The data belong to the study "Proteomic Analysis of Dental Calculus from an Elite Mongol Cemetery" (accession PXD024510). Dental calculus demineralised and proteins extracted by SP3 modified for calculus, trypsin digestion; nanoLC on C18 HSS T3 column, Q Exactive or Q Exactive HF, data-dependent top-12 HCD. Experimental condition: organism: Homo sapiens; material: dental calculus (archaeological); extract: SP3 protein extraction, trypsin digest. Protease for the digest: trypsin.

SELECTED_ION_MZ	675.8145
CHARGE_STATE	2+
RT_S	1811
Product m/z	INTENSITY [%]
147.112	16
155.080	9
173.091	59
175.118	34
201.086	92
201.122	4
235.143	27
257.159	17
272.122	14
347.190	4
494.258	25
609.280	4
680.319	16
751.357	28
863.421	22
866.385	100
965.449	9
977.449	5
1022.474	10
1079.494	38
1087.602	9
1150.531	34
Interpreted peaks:
147.112  y1+
347.190  y3+
494.258  y4+
609.280  y5+
680.319  y6+
751.357  y7+
866.385  y8+
965.449  y9+
1022.474  y10+
1079.494  y11+
1150.531  y12+
201.086  b2+
272.122  b3+
173.091  a2+
ID: AEAGGVDAADFAEK
Match confidence: 0.99
Lower-ranked matches: none close
Calculated monoisotopic mass: 1349.6099 Da
Precursor error: +3.3 ppm
Observed mass: 1349.614 Da
Residues whose order the peaks leave open: A1-E2, A12-E13